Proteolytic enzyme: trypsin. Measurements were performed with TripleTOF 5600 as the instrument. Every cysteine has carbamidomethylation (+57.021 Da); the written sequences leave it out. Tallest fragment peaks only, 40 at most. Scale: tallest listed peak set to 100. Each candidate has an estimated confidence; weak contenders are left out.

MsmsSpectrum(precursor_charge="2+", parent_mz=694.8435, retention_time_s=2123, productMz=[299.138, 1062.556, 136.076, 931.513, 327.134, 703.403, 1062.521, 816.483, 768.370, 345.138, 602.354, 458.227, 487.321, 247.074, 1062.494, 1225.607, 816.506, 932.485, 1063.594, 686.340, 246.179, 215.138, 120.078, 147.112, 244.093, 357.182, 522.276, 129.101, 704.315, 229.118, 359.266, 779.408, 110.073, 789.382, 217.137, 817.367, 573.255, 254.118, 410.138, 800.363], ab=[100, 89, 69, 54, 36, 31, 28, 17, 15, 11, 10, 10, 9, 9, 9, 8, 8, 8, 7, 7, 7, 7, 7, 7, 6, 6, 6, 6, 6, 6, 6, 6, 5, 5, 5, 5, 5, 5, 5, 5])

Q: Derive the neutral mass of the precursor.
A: The calculation (m/z − 1.00728) × 2 returns 1387.672 Da.

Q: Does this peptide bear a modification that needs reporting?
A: Nope.

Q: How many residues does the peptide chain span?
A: Its length is 11 residues.

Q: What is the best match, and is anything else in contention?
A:
1. YYMDLTDQLVK, probability 99%

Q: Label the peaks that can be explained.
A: y1-H2O = 129.101, immonium Y = 136.076, y1 = 147.112, int LT = 215.138, int DL = 229.118, int DQ = 244.093, y2 = 246.179, int MD = 247.074, a2 = 299.138, b2 = 327.134, int TDQ = 345.138, y3 = 359.266, int YMD = 410.138, int LTDQ = 458.227, y4 = 487.321, y5 = 602.354, p-NH3²⁺ = 686.340, y6 = 703.403, y7 = 816.483, y8 = 931.513, y9 = 1062.556, y10 = 1225.607

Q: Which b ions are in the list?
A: b2.

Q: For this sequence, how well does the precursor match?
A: Theory gives m/z 694.8420; the error is then +2.2 ppm.